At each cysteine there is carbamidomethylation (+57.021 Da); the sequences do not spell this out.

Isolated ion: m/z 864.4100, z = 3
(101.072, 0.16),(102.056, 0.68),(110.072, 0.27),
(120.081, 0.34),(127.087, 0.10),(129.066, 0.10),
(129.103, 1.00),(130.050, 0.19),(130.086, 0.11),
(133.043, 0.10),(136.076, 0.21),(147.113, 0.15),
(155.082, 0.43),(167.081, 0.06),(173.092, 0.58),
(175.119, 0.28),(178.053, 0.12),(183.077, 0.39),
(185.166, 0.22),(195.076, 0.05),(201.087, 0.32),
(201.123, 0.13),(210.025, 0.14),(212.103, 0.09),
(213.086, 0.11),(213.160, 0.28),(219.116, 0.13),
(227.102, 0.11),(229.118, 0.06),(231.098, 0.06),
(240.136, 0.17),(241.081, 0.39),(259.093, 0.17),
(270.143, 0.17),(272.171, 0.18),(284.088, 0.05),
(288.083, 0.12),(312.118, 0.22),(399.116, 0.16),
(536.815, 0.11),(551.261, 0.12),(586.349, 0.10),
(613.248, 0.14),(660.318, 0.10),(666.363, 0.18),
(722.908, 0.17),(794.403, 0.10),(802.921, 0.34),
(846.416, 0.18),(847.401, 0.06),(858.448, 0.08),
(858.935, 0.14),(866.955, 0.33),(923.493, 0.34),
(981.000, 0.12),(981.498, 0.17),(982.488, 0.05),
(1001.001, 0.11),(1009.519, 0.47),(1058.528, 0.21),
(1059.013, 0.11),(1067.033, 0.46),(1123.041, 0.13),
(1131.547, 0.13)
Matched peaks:
  175.119 y1 +R
  272.171 y2 +P
  536.815 y9++
  586.349 y10++ +V
  666.363 y11++ +C
  722.908 y12++ +L
  802.921 y13++ +C
  866.955 y14++ +Q
  923.493 y15++ +L
  981.000 y16++ +D
  1009.519 y17++ +G
  1067.033 y18++ +D
  1131.547 y19++ +E
  201.087 b2 +EA
  794.403 y13-NH3++
  858.448 y14-NH3++
  1001.001 y17-NH3++
  1058.528 y18-NH3++
  1123.041 y19-NH3++
  183.077 b2-H2O
  312.118 b3-H2O
  102.056 a1
  173.092 a2
  201.123 internal-DL-CO
  229.118 internal-DL
  231.098 internal-EE-CO
  241.081 internal-EE-H2O
  259.093 internal-EE
  288.083 internal-DGD
  101.072 immonium Q
  133.043 immonium C(cam)
  981.498 y16++ 13C
Best candidate: EAEEDGDLQCLCVKTTSQVRPR
Certainty: confident, 99%
Mods: only the fixed ones
Molecular formula: C104H175N33O40S2
Calculated mass: 2590.2116 Da
Error: -1.3 ppm
Matched intensity: 57%
Order not fixed by the main ion series: E1-A2, K14-R20

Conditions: Sample origin: Homo sapiens. Sample conditions: material: peripheral blood mononuclear cells; treatment: untreated control; extract: cytoplasmic proteins; method: LC-MS/MS, Q Exactive. The peptide ions were fragmented by HCD.